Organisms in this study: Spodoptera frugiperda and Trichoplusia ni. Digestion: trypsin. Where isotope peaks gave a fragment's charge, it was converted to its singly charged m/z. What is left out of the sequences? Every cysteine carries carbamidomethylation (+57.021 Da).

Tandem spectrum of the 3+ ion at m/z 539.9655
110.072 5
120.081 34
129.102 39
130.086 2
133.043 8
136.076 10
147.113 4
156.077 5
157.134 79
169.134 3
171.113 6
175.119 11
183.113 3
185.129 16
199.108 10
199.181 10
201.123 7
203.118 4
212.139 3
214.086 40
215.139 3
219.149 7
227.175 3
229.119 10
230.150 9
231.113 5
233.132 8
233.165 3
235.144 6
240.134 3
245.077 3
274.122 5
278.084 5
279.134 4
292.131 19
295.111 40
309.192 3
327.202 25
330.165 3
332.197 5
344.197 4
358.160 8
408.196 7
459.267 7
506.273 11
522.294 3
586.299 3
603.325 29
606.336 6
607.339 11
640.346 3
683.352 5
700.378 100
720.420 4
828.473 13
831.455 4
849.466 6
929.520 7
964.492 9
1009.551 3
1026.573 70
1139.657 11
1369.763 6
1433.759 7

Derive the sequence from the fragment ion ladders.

The uncharged mass of the precursor at m/z 539.9655 (3+) is 1616.875 Da.

y series, read from the C-terminus, beginning at water plus a proton (19.018):
y1 175.119: +156.101 = R
y 506.273: +331.154 = a gap of unknown composition
y 603.325: +97.052 = P
y 700.378: +97.053 = P
y 828.473: +128.095 = K
y 929.520: +101.047 = T
y 1026.573: +97.053 = P
y 1139.657: +113.084 = L/I
y 1433.759: +294.102 = a mass that would fit F + M(+15.99), or M + Y
Going from the last y ion to the whole peptide (MH+): 184.12 = a mass that would fit A + L/I

b-ion series, N-terminus onward, starting at 1.007 (a proton):
b2 185.129: +184.122 = a mass that would fit A + L/I
b3 332.197: +147.068 = F

The complement of y 1139.657 lies 147.04 from b 332.197: M(+15.99)

These steps get as far as <184.122>FM[+15.9949]LPTKPP<331.154>R, leaving the gaps open. Each L may be isoleucine.

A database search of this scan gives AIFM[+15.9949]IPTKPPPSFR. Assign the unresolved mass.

AI accounts for the 184.122 gap (calc. 184.121).
PSF accounts for the 331.154 gap (calc. 331.153).
Its calculated mass is 1616.875 Da, and the precursor gives 1616.875.

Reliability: high
Assignments: [(700.378, "y6"), (157.134, "a2"), (1026.573, "y9"), (295.111, "int(FM[+15.9949])"), (120.081, "immonium F"), (603.325, "y5"), (327.202, "int(PTK)"), (185.129, "b2"), (828.473, "y7"), (1139.657, "y10"), (506.273, "y4"), (175.119, "y1"), (199.108, "int(PT)"), (230.150, "int(TK)"), (408.196, "int(IFM[+15.9949])"), (1433.759, "y12"), (929.520, "y8"), (171.113, "int(PT-CO)"), (1369.763, "y12-CH4SO"), (683.352, "y6-NH3"), (332.197, "b3"), (1009.551, "y9-NH3"), (309.192, "int(PTK-H2O)"), (212.139, "int(TK-H2O)"), (640.346, "b12-NH3(2+)"), (586.299, "y5-NH3")]